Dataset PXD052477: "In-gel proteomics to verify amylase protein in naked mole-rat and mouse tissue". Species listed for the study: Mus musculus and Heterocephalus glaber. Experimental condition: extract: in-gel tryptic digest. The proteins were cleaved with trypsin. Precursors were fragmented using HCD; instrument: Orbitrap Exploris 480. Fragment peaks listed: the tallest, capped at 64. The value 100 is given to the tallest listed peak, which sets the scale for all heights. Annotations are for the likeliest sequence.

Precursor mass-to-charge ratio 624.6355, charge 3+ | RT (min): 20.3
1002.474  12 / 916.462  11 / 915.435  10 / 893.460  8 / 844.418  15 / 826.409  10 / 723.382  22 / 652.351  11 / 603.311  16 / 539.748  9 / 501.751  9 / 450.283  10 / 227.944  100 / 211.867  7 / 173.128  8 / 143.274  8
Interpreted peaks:
* 723.382 = y6
* 844.418 = b8
* 1002.474 = b10
* 652.351 = y5
* 450.283 = y3
* 915.435 = b9
* 826.409 = b8-H2O
* 501.751 = b10^2
* 173.128 = a2
Candidates, best first:
1. SLERPSSSASM(ox)ASDFRK, probability 90%
Calculated monoisotopic mass: 1870.8843 Da
Bond coverage: 6 of 16
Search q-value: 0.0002
Stretches of unproven order: S1-S8, S13-D14, F15-K17